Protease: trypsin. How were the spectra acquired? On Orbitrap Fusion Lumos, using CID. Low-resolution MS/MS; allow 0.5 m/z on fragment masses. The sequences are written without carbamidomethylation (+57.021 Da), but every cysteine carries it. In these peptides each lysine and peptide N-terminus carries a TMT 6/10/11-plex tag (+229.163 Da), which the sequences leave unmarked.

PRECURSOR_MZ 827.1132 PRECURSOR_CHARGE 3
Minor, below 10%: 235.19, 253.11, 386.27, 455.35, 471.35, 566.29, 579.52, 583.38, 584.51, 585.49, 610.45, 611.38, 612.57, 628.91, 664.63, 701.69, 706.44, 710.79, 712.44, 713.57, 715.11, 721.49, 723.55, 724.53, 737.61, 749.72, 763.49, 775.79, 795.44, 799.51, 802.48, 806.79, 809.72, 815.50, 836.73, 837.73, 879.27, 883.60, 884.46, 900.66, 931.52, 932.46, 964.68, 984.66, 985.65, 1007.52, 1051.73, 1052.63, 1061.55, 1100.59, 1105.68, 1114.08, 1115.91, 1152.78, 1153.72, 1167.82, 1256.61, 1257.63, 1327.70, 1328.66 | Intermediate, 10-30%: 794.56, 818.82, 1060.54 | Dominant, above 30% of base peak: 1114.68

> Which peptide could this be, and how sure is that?
SQQNDEEPVATSQLLKPH (0.99)

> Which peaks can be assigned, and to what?
  253.11 y2
  610.45 y3
  628.91 b9 2+
  664.63 b10 2+
  715.11 b11 2+
  723.55 y4
  724.53 y4 M+1
  802.48 b5
  879.27 b14 2+
  931.52 b6
  932.46 b6 M+1
  1060.54 b7
  1061.55 b7 M+1
  1114.08 b16 2+
  1256.61 b9
  1257.63 b9 M+1
  1327.70 b10

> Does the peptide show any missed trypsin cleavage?
No site was missed.

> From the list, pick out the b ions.
b5, b6, b7, b9, b10, b11, b14 and b16.

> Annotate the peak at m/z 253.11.
The ion y2 accounts for m/z 253.11: the last 2 residues (PH), charge 1+.